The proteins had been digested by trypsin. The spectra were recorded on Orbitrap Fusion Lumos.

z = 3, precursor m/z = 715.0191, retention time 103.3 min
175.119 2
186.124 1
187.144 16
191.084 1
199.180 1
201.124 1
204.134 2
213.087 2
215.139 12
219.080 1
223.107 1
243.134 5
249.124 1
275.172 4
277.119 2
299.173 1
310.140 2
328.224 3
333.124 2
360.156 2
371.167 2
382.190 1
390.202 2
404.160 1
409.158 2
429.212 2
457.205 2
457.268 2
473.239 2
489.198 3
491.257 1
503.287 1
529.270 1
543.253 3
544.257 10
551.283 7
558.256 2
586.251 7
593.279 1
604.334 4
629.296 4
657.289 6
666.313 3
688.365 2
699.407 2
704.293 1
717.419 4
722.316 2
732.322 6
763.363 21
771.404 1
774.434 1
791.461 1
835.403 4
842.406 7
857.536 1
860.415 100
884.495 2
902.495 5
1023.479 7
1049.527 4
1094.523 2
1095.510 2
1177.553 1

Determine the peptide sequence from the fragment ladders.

For precursor m/z 715.0191 and charge 3+: neutral mass 2142.035 Da.

Series: y; read from: C-terminus; start: water plus a proton (19.018):
y2 204.134: +185.116 = possibly G + K (order not shown)
y3 275.172: +71.038 = A
y5 551.283: +276.111 = possibly E + F (order not shown)
y6 666.313: +115.030 = D
y7 763.363: +97.050 = P
y8 860.415: +97.052 = P
y9 1023.479: +163.064 = Y
y10 1094.523: +71.044 = A
The whole peptide (MH+) lies 1048.52 above the last y ion, matching a gap (residues unknown)

b ladder as read from the N-terminus, with a proton (1.007) as the base:
b2 215.139: +214.132 = possibly L/I + T (order not shown)
b3 328.224: +113.085 = L/I
b4 457.268: +129.044 = E
b5 604.334: +147.066 = F
b6 717.419: +113.085 = L/I
b7 774.434: +57.015 = G
b8 902.495: +128.061 = Q
b9 1049.527: +147.032 = M(+15.99)

Together the steps give [gap 214.132]LEFLGQM(+15.99)AYPPD[gap 276.111]A[gap 185.116], with each open stretch written as its mass. I and L are not distinguished.

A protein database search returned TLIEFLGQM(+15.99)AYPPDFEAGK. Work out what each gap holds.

Gap 214.132 -> TL (214.132)
Gap 276.111 -> FE (276.111)
Gap 185.116 -> GK (185.116)
Total: 2142.034 Da calculated, 2142.035 Da from the precursor.

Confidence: 0.99
Peak assignments: y2-H2O (186.124), a2 (187.144), int M(+15.99)A-CO (191.084), y2 (204.134), int PD (213.087), b2 (215.139), int M(+15.99)A (219.080), int IE (243.134), int EF-CO (249.124), y3 (275.172), int EF (277.119), int LGQ (299.173), int PPD (310.140), b3 (328.224), int GQM(+15.99) (333.124), int PDF (360.156), y7^2 (382.190), int IEF (390.202), int GQM(+15.99)A (404.160), int AYPP (429.212), int PPDF (457.205), b4 (457.268), int PDFE (489.198), int LIEF (503.287), y5 (551.283), int PPDFE (586.251), b5 (604.334), int PPDFEA (657.289), y6 (666.313), b6-H2O (699.407), b6 (717.419), y7 (763.363), b7 (774.434), y8-H2O (842.406), y8 (860.415), b8-H2O (884.495), b8 (902.495), y9 (1023.479), b9 (1049.527), y10 (1094.523), y11-CH4SO (1177.553)